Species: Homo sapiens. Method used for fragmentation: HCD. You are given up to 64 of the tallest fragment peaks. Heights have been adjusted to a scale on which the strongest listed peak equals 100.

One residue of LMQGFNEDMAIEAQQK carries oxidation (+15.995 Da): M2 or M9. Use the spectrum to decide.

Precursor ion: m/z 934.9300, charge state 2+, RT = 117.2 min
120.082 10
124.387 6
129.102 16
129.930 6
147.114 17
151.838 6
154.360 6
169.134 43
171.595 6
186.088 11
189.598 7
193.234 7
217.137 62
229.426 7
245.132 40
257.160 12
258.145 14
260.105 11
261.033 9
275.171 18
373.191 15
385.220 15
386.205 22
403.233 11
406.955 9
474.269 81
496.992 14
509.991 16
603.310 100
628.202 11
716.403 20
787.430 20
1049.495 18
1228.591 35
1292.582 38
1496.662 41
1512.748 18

b2 at 245.132, y11 at 1292.582 and y13 at 1496.662: consistent with M9, not with M2. The position is M9, as in LMQGFNEDM(+15.99)AIEAQQK.

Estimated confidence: 0.99
Peaks accounted for:
* 120.082 = imm. F
* 129.102 = y1-18
* 147.114 = y1
* 186.088 = internal-QG
* 217.137 = a2
* 245.132 = b2
* 257.160 = y2-18
* 258.145 = y2-17
* 260.105 = internal-MQ
* 275.171 = y2
* 373.191 = b3
* 385.220 = y3-18
* 386.205 = y3-17
* 403.233 = y3
* 474.269 = y4
* 603.310 = y5
* 716.403 = y6
* 787.430 = y7
* 1049.495 = y9
* 1228.591 = y11-64
* 1292.582 = y11
* 1496.662 = y13